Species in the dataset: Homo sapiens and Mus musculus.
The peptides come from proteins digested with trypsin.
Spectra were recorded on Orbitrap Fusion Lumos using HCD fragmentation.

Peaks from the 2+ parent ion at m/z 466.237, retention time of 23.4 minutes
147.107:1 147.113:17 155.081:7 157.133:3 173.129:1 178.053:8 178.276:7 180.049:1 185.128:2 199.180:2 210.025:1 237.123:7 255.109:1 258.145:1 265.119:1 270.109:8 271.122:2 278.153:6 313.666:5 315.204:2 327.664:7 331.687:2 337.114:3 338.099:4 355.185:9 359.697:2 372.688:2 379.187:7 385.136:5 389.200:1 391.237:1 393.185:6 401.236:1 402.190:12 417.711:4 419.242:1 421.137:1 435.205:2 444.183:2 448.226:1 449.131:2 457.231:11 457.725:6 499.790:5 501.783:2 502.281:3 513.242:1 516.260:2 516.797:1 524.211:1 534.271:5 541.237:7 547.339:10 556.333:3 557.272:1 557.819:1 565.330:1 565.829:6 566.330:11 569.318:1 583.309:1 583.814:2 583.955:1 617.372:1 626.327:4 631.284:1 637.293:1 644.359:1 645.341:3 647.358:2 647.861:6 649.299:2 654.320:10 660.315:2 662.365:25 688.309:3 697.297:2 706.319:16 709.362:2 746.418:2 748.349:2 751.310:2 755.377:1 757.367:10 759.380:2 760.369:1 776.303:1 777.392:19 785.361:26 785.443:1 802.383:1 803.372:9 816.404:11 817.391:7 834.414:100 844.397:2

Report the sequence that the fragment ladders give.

The uncharged mass of the precursor at m/z 466.237 (2+) is 930.459 Da.

Series: y; read from: C-terminus; start: water plus a proton (19.018):
y1 147.113: +128.095 = K
y2 278.153: +131.040 = M
y3 391.237: +113.084 = L/I
y4 547.339: +156.102 = R
y5 662.365: +115.026 = D
y6 777.392: +115.027 = D
y7 834.414: +57.022 = G
Whole peptide (MH+) minus the last y ion: 97.05 = P

The b series is read from the N-terminus and starts from a proton (1.007):
b2 155.081: +154.074 = maybe G + P; order not shown
b3 270.109: +115.028 = D
b4 385.136: +115.027 = D
b5 541.237: +156.101 = R
b6 654.320: +113.083 = L/I
b7 785.361: +131.041 = M
Remaining mass between the last b ion and MH+ - H2O: 128.10 = K

Match: PGDDRLMK, calculated mass 930.459 Da. The masses do not tell L from I, so that choice is not read from the ladders.

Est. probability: 99%
Annotated peaks: y1+ (147.113), y2+ (278.153), y3+ (391.237), y4+ (547.339), y5+ (662.365), y5++ (331.687), y6+ (777.392), y6++ (389.200), y7+ (834.414), y7++ (417.711), b2+ (155.081), b3+ (270.109), b4+ (385.136), b5+ (541.237), b5++ (271.122), b6+ (654.320), b6++ (327.664), b7+ (785.361), b7++ (393.185), y5-H2O+ (644.359), y5-NH3+ (645.341), y6-H2O+ (759.380), y6-NH3+ (760.369), y7-H2O+ (816.404), y7-NH3+ (817.391), b5-NH3+ (524.211), b6-NH3+ (637.293), a5+ (513.242), a6+ (626.327), a7+ (757.367), parent-H2O++ (457.231), parent-NH3++ (457.725), internal RLM (401.236), internal GDDR (444.183), internal DRLM (516.260)